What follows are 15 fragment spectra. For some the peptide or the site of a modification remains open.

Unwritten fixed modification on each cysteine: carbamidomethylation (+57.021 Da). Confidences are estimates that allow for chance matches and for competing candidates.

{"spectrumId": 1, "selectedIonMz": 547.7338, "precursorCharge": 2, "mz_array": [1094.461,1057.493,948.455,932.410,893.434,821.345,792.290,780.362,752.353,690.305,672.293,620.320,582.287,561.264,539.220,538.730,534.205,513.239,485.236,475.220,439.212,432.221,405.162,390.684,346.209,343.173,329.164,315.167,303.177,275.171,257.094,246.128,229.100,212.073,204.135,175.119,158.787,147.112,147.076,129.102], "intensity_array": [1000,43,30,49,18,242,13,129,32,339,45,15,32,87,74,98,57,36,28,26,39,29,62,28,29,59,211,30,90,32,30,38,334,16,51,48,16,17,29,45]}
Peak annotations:
* 175.119 = y1
* 303.177 = y2
* 432.221 = y3
* 534.205 = b5
* 538.730 = p-H2O++
* 539.220 = p-NH3++
* 561.264 = y4
* 792.290 = b7
* 1094.461 = p
Shortlist:
- GMPM(+15.99)TEEQR, probability 65%
- GM(+15.99)PMTEEQR, probability 25%
The doubt is over which residue is modified.

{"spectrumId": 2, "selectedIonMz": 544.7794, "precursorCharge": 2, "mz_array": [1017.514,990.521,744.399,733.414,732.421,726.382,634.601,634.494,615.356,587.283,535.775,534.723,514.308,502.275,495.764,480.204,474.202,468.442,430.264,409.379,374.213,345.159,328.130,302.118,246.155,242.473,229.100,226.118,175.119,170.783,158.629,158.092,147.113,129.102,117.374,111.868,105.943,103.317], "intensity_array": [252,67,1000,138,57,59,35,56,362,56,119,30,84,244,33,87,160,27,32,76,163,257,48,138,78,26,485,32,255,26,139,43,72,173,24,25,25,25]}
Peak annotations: no ion series assigned
Shortlist: no confident match

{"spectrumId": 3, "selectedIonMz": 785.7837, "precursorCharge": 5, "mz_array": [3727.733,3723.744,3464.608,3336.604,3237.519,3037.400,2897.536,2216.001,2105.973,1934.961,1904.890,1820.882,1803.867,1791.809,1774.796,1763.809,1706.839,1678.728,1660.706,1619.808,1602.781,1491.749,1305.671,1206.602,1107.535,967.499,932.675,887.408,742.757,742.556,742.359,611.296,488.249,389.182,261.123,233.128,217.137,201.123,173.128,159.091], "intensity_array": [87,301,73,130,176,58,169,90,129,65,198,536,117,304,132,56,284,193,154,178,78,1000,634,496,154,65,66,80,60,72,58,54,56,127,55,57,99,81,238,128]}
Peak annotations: no ion series assigned
Shortlist: none found

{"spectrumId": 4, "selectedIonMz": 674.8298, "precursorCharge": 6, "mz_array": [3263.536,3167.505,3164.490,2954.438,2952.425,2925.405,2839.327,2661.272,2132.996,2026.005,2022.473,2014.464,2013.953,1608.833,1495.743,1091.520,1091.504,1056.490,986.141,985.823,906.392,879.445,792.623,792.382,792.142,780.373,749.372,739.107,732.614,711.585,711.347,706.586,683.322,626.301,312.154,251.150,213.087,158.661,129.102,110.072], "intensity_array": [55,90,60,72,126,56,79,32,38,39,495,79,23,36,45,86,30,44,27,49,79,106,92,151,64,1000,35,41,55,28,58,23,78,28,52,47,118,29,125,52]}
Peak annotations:
* 110.072 = H immonium
* 213.087 = internal-PD
* 251.150 = b2
* 312.154 = internal-PDV
* 626.301 = y5
* 683.322 = y6
* 780.373 = y7
* 879.445 = y8
* 906.392 = b7
* 1091.520 = y10
* 1495.743 = b13
* 1608.833 = b14
* 2022.473 = p++
Shortlist:
- HLESFYEKPPPGLIKEDETKPEDCIPDVPGNEHAR, probability 90%
Bonds covered: 9 of 34
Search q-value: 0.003

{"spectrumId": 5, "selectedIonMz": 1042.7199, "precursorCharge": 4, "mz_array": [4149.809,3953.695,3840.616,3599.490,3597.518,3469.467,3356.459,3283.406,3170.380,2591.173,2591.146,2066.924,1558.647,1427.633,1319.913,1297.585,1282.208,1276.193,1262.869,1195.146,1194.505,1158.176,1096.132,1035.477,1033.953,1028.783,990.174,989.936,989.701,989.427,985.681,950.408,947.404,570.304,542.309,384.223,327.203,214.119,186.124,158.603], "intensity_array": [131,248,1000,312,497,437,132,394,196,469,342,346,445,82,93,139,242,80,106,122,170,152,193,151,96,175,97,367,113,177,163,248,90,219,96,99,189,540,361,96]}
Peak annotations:
* 186.124 = a2
* 214.119 = b2
* 327.203 = b3
* 384.223 = b4
* 542.309 = a5
* 570.304 = b5
* 950.408 = y9
* 1035.477 = b28+++
* 1297.585 = b12-H2O
* 1427.633 = y13
* 1558.647 = y14
* 2591.173 = y24
* 3170.380 = y29
Shortlist:
- NVLGWQDANSTEFDPTTSHPVVVDMPEHNPGQM(+15.99)GGTMR, probability 65%
- NVLGWQDANSTEFDPTTSHPVVVDMPEHNPGQMGGTM(+15.99)R, probability 25%
The doubt is over which residue is modified.

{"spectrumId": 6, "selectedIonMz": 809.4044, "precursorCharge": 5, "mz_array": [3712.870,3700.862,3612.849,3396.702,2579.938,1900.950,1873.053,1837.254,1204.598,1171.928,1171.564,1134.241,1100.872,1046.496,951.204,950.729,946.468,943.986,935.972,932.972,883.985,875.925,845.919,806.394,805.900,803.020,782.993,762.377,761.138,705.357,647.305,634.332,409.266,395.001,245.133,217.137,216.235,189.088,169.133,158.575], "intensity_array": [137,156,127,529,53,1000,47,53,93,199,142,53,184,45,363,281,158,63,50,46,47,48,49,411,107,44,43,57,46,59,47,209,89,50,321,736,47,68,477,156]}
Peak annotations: no ion series assigned
Shortlist: no peptide assigned

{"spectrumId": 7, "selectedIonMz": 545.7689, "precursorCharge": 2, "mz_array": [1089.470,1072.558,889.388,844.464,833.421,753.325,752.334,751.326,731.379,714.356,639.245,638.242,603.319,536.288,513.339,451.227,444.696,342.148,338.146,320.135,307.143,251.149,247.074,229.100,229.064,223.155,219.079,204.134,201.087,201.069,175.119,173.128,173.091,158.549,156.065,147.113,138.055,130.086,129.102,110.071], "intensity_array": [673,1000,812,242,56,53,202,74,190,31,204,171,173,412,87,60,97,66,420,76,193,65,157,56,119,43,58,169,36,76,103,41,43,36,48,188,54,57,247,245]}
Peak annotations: no ion series assigned
Shortlist: no peptide assigned

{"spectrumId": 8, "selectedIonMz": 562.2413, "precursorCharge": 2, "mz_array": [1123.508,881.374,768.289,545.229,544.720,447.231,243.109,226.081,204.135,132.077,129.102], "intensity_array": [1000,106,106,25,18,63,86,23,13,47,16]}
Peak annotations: no ion series assigned
Shortlist: unassigned

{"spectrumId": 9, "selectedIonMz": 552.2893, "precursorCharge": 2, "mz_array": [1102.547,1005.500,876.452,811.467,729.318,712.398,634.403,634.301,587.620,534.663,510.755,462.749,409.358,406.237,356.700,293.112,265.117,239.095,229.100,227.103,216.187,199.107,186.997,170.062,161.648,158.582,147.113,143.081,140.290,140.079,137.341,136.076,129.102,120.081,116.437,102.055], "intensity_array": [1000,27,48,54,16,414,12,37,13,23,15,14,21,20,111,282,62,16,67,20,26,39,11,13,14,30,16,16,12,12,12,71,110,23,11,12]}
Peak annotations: no ion series assigned
Shortlist: unknown

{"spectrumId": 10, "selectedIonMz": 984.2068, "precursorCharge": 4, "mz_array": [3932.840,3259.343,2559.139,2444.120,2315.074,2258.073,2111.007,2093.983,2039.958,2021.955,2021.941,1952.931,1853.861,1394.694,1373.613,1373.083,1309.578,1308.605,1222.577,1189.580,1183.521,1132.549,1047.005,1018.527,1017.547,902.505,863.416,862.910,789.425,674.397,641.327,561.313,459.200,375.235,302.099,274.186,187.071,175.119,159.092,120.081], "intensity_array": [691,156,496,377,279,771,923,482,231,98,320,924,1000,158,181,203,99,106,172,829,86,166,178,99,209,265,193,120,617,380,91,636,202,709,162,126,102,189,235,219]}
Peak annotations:
* 120.081 = F immonium
* 159.092 = W immonium
* 175.119 = y1
* 187.071 = internal-GE
* 274.186 = y2
* 302.099 = internal-GED
* 375.235 = y3
* 561.313 = y4
* 641.327 = b11++
* 674.397 = y5
* 789.425 = y6
* 862.910 = b15++
* 863.416 = b15++ isotope
* 902.505 = y7
* 1017.547 = y8
* 1047.005 = b19-H2O++
* 1132.549 = y9
* 1189.580 = y10
* 1222.577 = b22++
* 1308.605 = b24++
* 1853.861 = b16
* 1952.931 = b17
* 2021.955 = b18-H2O
* 2039.958 = b18
* 2093.983 = b19-NH3
* 2111.007 = b19
* 2258.073 = b20
* 2315.074 = b21
* 2444.120 = b22
* 2559.139 = b23
Shortlist:
- NLHTHHFPSPLSNNQEVSAFGEDGEGDDLDLWTVR, probability 99%
Bonds covered: 21 of 34
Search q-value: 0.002

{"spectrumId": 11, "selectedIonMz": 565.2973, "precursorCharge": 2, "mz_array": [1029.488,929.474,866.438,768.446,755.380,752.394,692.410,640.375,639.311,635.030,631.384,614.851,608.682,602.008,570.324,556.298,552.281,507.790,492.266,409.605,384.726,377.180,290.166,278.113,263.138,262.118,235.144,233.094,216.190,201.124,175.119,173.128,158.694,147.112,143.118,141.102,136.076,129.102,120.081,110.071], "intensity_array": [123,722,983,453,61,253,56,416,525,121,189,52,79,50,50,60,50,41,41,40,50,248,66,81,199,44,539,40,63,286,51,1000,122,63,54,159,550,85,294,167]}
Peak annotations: no ion series assigned
Shortlist: no reliable match

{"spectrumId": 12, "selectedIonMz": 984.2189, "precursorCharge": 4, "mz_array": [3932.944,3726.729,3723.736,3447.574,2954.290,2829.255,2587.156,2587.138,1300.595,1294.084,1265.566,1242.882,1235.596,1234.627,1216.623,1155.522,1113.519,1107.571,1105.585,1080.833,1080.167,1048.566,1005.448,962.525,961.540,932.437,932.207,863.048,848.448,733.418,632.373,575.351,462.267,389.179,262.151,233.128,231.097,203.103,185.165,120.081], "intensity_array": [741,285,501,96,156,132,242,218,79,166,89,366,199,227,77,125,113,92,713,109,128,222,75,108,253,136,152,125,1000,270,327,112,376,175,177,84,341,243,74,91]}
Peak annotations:
* 120.081 = F immonium
* 203.103 = a2
* 231.097 = b2
* 262.151 = y2
* 462.267 = y4
* 575.351 = y5
* 632.373 = y6
* 733.418 = y7
* 848.448 = y8
* 863.048 = b23+++
* 961.540 = y9
* 1005.448 = b18++
* 1048.566 = y10
* 1105.585 = y11
* 1216.623 = y12-H2O
* 1234.627 = y12
* 1265.566 = b22++
* 1294.084 = b23++
* 2587.138 = b23
* 2829.255 = b25
Shortlist:
- TEGTQEADQYADEKTKDVPFFEGLEGSIDTGITVSR, probability 90%
Bonds covered: 14 of 35
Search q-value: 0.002

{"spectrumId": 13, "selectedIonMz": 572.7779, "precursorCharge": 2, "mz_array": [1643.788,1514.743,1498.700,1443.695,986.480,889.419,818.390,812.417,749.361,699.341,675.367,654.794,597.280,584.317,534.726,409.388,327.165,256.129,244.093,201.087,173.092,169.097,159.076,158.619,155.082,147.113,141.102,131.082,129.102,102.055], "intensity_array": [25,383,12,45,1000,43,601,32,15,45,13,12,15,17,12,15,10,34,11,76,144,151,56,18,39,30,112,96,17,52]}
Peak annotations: no ion series assigned
Shortlist: no peptide assigned

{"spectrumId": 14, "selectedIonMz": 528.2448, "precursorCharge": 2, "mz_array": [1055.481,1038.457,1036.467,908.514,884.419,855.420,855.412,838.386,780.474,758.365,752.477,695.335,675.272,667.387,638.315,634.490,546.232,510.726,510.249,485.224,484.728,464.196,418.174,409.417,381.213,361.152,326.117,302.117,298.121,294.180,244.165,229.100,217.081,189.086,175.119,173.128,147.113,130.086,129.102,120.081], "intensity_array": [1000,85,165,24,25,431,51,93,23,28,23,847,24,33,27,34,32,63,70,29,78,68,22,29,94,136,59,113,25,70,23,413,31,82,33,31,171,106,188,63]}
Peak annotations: no ion series assigned
Shortlist: unknown

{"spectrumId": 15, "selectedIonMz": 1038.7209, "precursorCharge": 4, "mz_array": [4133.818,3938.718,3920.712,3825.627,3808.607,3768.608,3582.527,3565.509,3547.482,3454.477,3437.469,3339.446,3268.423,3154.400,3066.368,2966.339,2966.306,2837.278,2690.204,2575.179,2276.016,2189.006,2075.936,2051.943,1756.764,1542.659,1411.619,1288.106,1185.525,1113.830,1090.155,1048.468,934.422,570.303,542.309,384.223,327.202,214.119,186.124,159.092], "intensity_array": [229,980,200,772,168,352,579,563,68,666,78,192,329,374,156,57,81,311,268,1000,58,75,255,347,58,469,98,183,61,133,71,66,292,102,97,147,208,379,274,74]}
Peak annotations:
* 159.092 = W immonium
* 186.124 = a2
* 214.119 = b2
* 327.202 = b3
* 384.223 = b4
* 542.309 = a5
* 570.303 = b5
* 934.422 = y9
* 1048.468 = y10
* 1090.155 = y30+++
* 1113.830 = y31+++
* 1185.525 = y11
* 1288.106 = y24++
* 1411.619 = y13
* 1542.659 = y14
* 1756.764 = y16
* 2051.943 = y19
* 2189.006 = y20
* 2276.016 = y21
* 2575.179 = y24
* 2690.204 = y25
* 2837.278 = y26
* 2966.339 = y27
* 3154.400 = y29
* 3268.423 = y30
* 3339.446 = y31
* 3437.469 = y32-NH3
* 3454.477 = y32
* 3565.509 = y33-NH3
* 3582.527 = y33
* 3768.608 = y34
* 3808.607 = y35-NH3
* 3825.627 = y35
* 3920.712 = y36-H2O
* 3938.718 = y36
Shortlist:
- NVLGWQDANSTEFDPTTSHPVVVDMPEHNPGQMGGTMR, probability 99%
Bonds covered: 21 of 37
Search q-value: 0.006

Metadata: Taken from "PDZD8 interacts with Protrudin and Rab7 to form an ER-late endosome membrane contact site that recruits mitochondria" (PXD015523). The sample derives from Homo sapiens. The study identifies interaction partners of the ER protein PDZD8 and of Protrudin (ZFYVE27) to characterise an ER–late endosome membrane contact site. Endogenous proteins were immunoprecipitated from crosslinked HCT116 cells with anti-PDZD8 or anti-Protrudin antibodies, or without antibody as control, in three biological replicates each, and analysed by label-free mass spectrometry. Proteins were subjected to digestion with trypsin. Acquisition instrument: Q Exactive Plus. The peak lists were processed by MaxQuant, which moves fragments of known charge to their 1+ m/z.